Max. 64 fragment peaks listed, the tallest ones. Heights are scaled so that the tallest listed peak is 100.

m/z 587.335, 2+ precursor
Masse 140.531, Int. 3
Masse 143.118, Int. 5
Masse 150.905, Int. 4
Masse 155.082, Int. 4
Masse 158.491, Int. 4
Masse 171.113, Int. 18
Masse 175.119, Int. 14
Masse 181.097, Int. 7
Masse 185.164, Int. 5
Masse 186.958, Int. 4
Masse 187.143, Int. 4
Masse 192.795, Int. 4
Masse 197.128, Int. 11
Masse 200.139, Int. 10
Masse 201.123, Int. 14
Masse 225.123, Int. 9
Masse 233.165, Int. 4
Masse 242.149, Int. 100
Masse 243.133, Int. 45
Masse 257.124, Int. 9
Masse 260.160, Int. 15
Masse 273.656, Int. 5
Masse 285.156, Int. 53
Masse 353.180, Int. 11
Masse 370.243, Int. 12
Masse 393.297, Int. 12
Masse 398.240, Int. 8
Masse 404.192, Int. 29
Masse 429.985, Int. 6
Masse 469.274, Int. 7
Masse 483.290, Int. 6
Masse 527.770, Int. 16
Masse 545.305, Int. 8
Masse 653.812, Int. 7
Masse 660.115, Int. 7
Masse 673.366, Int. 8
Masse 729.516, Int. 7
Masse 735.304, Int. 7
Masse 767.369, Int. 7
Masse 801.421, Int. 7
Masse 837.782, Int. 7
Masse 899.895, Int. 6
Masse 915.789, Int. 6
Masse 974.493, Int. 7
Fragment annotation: 143.12 = a2, 171.11 = b2, 242.15 = y2-H2O, 243.13 = y2-NH3, 260.16 = y2, 285.16 = b3, 370.24 = a4, 398.24 = b4, 404.19 = int(FQQ), 483.29 = y4-H2O, 545.31 = b5, 673.37 = b6, 801.42 = b7
First choice: VANIFQQIQL, probability 0.99
Explained intensity: 58%
Backbone bonds with an ion: 7 of 9
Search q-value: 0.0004
Neutral mass: 1172.655 Da
Peptide ends: one end was not made by the enzyme

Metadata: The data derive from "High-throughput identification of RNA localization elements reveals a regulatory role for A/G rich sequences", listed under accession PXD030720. Sample species: Mus musculus. The sample: material: RNA pull-down eluate from differentiated neuronal cell lysate; extract: desthiobiotinylated RNA affinity purification. Peptides were produced with trypsin as the protease. Acquired on Q Exactive HF. Fragments with a clear isotope pattern were recalculated as singly charged ions.